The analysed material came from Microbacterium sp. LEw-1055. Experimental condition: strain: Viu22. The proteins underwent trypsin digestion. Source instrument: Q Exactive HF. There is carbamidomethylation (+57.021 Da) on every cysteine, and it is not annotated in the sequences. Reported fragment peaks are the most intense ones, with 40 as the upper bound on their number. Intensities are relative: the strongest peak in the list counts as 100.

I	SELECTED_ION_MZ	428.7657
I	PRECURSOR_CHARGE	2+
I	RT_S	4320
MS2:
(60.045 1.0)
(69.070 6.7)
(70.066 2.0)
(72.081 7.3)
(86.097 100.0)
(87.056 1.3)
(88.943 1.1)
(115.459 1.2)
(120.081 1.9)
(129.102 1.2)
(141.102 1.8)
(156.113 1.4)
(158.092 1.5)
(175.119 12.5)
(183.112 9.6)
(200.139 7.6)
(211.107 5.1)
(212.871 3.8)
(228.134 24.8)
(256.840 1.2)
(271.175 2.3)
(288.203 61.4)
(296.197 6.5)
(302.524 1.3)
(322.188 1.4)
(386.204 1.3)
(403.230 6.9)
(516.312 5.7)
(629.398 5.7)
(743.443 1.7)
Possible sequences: {"INILDIR": 0.99}
Modified residues: none | Precursor mass error: -1.1 ppm | Bonds covered: 6 of 6 | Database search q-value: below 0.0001
Assignments:
mz,ion
175.12,y1
288.20,y2
403.23,y3
516.31,y4
629.40,y5
743.44,y6
228.13,b2
158.09,y1-NH3
271.18,y2-NH3
386.20,y3-NH3
211.11,b2-NH3
200.14,a2
86.10,immonium L/I
87.06,immonium N